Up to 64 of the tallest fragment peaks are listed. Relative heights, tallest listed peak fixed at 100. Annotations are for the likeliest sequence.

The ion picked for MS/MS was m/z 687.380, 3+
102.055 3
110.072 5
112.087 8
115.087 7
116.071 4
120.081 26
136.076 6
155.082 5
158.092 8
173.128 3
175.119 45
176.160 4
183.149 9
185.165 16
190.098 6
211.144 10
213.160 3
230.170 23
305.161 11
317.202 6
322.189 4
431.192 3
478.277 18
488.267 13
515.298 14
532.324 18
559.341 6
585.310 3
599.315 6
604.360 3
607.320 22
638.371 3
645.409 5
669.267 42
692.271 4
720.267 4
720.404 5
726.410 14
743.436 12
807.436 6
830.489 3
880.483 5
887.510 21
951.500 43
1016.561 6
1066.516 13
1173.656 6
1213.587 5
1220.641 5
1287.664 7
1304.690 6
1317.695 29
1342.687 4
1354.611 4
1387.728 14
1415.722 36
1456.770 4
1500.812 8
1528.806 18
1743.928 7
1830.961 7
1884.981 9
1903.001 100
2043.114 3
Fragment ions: y1 +R = 175.119, y2 +F = 322.189, y4 +PL = 532.324, y5 +L = 645.409, y7 +GQ = 830.489, y8 +G = 887.510, y9 +E = 1016.561, y11 +GF = 1220.641, y12 +P = 1317.695, y17 = 1743.928, b1 +(tmt)-S = 317.202, b4 +GGG = 488.267, b6 +VR = 743.436, b12 = 1287.664, b13 +Q = 1415.722, b14 +L = 1528.806, y1-NH3 = 158.092, y2-NH3 = 305.161, y4-NH3 = 515.298, y13-NH3 = 1456.770, b6-NH3 = 726.410, b8-NH3 = 880.483, a13 = 1387.728, a14 = 1500.812, internal PG = 155.082, internal LP-CO = 183.149, internal LP = 211.144, internal PGFE = 431.192, immonium E = 102.055, immonium R-NH3 = 112.087, immonium F = 120.081, whole tag = 230.170
Best match: (tmt)-SGGGVRPGFEGGQLPLFR (high)
Modified residues: a TMT 6/10/11-plex tag on the N-terminus | Monoisotopic mass: 2059.1166 Da | Cleavages seen: 12 of 17 | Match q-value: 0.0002 | From protein: Large ribosomal subunit protein uL15 (rplO, P0A0F5) | Protein positions: 42-59 | Neutral mass: 2059.118 Da

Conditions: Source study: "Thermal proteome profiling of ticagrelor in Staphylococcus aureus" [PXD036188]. The specimen is from Staphylococcus aureus. Cells or lysate treated with ticagrelor doses, heated across a temperature range; soluble protein collected, processed by modified SP3, trypsin-digested, TMT-labelled, analysed by shotgun LC-MS/MS on a Q Exactive Orbitrap. Sample details: tmt mix: ticagrelor doses and temperatures (2D thermal proteome profiling). The protein sample was treated with trypsin for digestion. Measurements were performed with Q Exactive as the instrument.